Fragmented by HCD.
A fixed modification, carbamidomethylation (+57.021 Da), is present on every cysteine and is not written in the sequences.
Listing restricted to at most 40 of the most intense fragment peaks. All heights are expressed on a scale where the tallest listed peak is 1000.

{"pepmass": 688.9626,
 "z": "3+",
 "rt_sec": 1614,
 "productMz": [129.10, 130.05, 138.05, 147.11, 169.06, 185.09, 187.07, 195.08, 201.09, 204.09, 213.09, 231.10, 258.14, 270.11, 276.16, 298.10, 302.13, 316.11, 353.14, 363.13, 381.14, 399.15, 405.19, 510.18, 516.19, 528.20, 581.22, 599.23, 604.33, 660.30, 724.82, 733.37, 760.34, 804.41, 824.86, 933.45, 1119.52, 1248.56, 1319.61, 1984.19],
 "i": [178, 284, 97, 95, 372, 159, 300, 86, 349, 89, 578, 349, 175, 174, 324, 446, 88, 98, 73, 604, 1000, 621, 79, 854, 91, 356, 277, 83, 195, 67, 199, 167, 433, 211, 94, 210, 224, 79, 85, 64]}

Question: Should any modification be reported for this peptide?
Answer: No, none.

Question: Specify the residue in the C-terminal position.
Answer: That is lysine (K).

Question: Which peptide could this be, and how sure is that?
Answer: EGETEAEAEGEEAEAKEEK, 0.99

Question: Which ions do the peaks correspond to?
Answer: 147.11 y1, 276.16 y2, 405.19 y3, 604.33 y5, 733.37 y6, 804.41 y7, 933.45 y8, 1119.52 y10, 1248.56 y11, 660.30 y12++, 724.82 y13++, 760.34 y14++, 824.86 y15++, 187.07 b2, 316.11 b3, 129.10 y1-H2O, 258.14 y2-H2O, 169.06 b2-H2O, 298.10 b3-H2O, 399.15 b4-H2O, 528.20 b5-H2O, 599.23 b6-H2O, 201.09 int EA, 213.09 int ET-H2O, 231.10 int ET, 302.13 int TEA

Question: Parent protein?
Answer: Neurofilament medium polypeptide (NEFM, P07197), residues 568 to 586.

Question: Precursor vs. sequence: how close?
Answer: The theoretical value, m/z 688.9624, yields a relative error of +0.2 ppm.

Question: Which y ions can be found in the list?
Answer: y1, y2, y3, y5, y6, y7, y8, y10, y11, y12, y13, y14 and y15.

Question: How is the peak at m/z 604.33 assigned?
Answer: m/z 604.33 is assigned as y5, that is, the last 5 residues (AKEEK), charge 1+.